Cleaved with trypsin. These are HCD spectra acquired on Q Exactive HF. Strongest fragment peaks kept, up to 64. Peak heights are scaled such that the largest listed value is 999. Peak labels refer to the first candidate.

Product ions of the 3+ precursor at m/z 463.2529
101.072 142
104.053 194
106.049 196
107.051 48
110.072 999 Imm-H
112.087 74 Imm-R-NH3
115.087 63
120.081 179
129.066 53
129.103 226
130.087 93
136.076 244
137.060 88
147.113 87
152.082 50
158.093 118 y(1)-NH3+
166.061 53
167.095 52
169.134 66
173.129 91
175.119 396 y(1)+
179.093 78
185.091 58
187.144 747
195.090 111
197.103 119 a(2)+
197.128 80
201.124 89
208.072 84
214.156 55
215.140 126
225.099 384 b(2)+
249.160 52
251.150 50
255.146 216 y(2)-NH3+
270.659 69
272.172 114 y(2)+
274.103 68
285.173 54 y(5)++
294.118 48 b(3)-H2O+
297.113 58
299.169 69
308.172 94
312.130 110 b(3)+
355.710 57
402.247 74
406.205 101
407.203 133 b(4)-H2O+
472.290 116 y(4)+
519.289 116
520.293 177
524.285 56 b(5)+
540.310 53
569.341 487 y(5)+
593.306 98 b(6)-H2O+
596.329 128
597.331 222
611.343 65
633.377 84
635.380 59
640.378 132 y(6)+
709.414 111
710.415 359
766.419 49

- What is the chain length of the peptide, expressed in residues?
  Its length is 13 residues.

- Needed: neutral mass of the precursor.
  1386.737 Da = 3 × (m/z − 1.00728).

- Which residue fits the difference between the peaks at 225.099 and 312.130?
  With a residue mass of 87.032, serine (S) matches the gap of 87.031.

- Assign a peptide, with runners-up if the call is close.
  1) SHSLVSHAPSIPR	confident

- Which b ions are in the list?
  b2, b3 and b5.

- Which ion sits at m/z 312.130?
  m/z 312.130 is identified as b(3)+, representing the first 3 residues (SHS), charge 1+.